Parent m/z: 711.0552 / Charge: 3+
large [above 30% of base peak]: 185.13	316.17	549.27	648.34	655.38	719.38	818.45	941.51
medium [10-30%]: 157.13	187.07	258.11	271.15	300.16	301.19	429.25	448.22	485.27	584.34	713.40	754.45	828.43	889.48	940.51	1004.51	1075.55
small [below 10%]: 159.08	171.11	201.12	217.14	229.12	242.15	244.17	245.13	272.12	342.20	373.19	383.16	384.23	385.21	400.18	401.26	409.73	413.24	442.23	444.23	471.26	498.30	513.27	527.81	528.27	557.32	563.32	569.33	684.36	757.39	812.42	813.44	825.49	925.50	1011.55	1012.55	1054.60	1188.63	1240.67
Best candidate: LAPITYPQGLAM[+15.9949]AREIGSVK
Est. probability: 0.90
Modifications: oxidation on M12
Chemical formula: C95H159N25O28S
Explained intensity: 12%
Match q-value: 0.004
From protein: Ras-related C3 botulinum toxin substrate 3 (Rac3, P60764)
Residues: 134-153
Organism: Mus musculus
Precursor neutral mass: 2130.144 Da
Residues whose order the peaks leave open: L1-A2, I4-G9, A11-K20
Annotated peaks: y17^2 925.50; b2 185.13; b9 941.51; b10 1054.60; a2 157.13

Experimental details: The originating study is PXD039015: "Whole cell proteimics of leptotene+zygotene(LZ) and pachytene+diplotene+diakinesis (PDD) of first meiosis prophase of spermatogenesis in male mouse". The sample under study is from Mus musculus. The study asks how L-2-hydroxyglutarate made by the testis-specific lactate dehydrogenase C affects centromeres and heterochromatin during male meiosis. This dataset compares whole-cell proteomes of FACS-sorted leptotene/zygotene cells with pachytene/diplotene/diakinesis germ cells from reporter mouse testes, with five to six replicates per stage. Digestion protease: trypsin. Fragment spectra were generated by HCD and measured on Q Exactive Plus.